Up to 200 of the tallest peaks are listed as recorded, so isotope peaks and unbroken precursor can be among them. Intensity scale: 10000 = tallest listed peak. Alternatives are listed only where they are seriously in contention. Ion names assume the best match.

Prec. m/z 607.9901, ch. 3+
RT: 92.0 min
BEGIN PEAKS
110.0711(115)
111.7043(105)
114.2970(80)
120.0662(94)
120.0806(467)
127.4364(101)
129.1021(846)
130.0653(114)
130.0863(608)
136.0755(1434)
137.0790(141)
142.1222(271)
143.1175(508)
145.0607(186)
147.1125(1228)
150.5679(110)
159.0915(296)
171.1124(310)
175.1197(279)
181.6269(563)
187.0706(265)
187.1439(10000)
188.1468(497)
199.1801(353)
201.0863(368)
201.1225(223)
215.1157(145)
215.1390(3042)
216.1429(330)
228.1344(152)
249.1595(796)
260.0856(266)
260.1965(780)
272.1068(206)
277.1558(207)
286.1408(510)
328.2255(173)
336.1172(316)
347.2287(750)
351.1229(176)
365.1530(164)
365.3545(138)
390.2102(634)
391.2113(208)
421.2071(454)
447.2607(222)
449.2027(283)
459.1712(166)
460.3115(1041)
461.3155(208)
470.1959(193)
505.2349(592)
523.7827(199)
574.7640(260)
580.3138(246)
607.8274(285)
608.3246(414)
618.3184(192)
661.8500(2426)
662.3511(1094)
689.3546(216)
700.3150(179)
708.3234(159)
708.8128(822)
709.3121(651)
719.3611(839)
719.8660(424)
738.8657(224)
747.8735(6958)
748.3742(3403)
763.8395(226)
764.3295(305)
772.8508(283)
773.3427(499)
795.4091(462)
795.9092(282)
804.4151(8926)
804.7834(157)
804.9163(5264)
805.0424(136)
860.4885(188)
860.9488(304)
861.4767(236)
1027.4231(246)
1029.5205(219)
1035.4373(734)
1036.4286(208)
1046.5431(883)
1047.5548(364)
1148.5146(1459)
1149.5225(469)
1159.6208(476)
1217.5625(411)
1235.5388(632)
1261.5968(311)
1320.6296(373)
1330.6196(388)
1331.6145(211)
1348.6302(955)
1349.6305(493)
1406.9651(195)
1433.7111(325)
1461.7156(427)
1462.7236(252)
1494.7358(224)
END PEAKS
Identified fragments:
* 129.10 = y1-H2O
* 130.09 = y1-NH3
* 136.08 = Y immonium
* 137.08 = Y immonium+i
* 143.12 = internal IG-CO
* 147.11 = y1
* 171.11 = internal IG
* 187.07 = internal GE
* 187.14 = a2
* 188.15 = a2+i
* 201.12 = internal LS
* 215.14 = b2
* 216.14 = b2+i
* 249.16 = internal YL-CO
* 260.20 = y2
* 277.16 = internal YL
* 286.14 = internal IGD
* 328.23 = b3
* 336.12 = internal GDY
* 347.23 = y3
* 449.20 = internal IGDY
* 460.31 = y4
* 461.32 = y4+i
* 523.78 = y9²⁺
* 580.31 = y10²⁺
* 661.85 = y11²⁺
* 662.35 = y11²⁺+i
* 719.36 = y12²⁺
* 719.87 = y12²⁺+i
* 738.87 = y13-H2O²⁺
* 747.87 = y13²⁺
* 748.37 = y13²⁺+i
* 795.41 = y14-H2O²⁺
* 795.91 = y14-H2O²⁺+i
* 804.42 = y14²⁺
* 804.92 = y14²⁺+i
* 860.49 = y7
* 860.95 = y15²⁺
* 1029.52 = y9-NH3
* 1046.54 = y9
* 1047.55 = y9+i
* 1159.62 = y10
* 1494.74 = y13
Match: TLIGDYLGEREDLSLK
Estimated confidence: high
Elemental formula: C80H132N20O28
Bond coverage: 12 of 15
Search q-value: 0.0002

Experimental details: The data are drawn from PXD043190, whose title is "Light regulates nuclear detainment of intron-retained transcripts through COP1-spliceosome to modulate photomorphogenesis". Taxon: Arabidopsis thaliana. Conditions of this sample: genotype: DCS3 overexpression (HA tag); treatment: immunoprecipitation bait DCS3 (HA tag). Digestion was done with trypsin. Instrument: Orbitrap Fusion, HCD.